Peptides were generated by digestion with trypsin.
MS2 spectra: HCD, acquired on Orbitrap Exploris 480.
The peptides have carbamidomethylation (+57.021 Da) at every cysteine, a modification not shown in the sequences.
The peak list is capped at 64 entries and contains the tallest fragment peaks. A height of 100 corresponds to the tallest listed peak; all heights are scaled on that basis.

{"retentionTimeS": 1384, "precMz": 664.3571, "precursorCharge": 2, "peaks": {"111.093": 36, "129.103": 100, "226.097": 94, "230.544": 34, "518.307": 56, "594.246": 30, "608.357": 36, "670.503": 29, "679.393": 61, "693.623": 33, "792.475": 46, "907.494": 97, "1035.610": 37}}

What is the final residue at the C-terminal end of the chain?
K, lysine.

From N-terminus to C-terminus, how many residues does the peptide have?
Its length is 11 residues.

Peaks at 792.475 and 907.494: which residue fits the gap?
The gap is 115.019, which matches aspartate (D), residue mass 115.027.

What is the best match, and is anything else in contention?
YEKDIAAYRAK
Confidence: almost certain

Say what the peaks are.
608.357 y5
679.393 y6
792.475 y7
907.494 y8
1035.610 y9
518.307 y9(2+)
129.103 y1-18